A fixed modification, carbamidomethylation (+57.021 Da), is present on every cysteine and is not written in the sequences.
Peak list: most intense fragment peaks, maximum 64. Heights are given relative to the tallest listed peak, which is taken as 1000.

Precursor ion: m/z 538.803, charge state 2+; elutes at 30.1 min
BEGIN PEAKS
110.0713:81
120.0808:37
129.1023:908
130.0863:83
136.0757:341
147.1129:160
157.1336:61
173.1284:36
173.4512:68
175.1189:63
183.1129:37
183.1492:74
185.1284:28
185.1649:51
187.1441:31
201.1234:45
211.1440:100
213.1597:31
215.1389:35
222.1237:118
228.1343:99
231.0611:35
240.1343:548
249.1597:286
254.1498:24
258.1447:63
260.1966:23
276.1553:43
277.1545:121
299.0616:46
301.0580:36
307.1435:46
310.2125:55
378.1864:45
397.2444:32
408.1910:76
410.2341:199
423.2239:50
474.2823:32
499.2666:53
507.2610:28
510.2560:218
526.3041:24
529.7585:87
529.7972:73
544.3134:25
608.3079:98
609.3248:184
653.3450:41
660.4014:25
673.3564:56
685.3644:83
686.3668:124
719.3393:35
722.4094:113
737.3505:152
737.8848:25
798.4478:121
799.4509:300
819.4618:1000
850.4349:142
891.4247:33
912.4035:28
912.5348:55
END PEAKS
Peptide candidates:
  EKPLVSFEK 99%
Matched intensity: 53%
Bonds covered: 8 of 8
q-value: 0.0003
Protein match: DUF748 domain-containing protein (SMUL_0243, A0AA86AIY0)
Protein positions: 261-269
Taxon: Sulfurospirillum multivorans
Ion assignments:
m/z 819.4618: y7
m/z 129.1023: y1-H2O
m/z 240.1343: b2-H2O
m/z 510.2560: y4
m/z 410.2341: y7++
m/z 609.3248: y5
m/z 147.1129: y1
m/z 722.4094: y6
m/z 130.0863: y1-NH3
m/z 529.7972: prec-H2O++
m/z 258.1447: b2
m/z 673.3564: internal PLVSFE
m/z 310.2125: internal PLV
m/z 423.2239: y3
m/z 276.1553: y2
m/z 120.0808: imm F
m/z 474.2823: y8++
m/z 397.2444: internal PLVS
m/z 544.3134: internal PLVSF

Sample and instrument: Species in the dataset: Sulfurospirillum multivorans and Sulfurospirillum cavolei NBRC 109482. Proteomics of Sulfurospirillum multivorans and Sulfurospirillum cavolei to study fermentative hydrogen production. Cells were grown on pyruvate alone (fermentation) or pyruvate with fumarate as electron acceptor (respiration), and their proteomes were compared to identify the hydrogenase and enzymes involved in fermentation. Sample conditions: material: cells; extract: crude extract, short SDS gel cleanup. The proteins had been digested by trypsin. MS instrument: Orbitrap Fusion | fragmentation: HCD.